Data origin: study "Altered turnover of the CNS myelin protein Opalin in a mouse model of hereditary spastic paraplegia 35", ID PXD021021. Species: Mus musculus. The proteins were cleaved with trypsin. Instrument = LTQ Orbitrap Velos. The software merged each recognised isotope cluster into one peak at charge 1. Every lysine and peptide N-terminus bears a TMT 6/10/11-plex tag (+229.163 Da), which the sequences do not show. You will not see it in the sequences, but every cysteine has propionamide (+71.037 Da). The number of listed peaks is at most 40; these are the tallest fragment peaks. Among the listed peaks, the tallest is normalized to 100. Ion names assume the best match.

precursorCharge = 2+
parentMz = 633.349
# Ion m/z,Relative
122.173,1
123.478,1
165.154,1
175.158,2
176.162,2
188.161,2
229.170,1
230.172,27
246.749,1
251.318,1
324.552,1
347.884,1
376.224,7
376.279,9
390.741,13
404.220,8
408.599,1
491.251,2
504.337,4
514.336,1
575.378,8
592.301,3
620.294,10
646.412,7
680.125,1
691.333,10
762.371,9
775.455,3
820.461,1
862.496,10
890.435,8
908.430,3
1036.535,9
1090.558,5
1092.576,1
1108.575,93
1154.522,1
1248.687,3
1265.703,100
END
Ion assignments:
ion	m/z
precursor	1265.703
intact tag	230.172
b3	620.294
b4	691.333
y6	862.496
y1	376.279
b5	762.371
b1	404.220
y3	575.378
b6	890.435
y4	646.412
a1	376.224
y2	504.337
y5	775.455
a3	592.301
b2	491.251
Leading candidate: CSEAAQK [confident]
PTMs: only the fixed ones | Chemical formula: C47[13C]8H94N12[15N]2O17S | Share of listed intensity explained: 60% | Backbone bonds with an ion: 6 of 6 | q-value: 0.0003 | Observed mass: 1264.683 Da | Order not shown by the fragments: none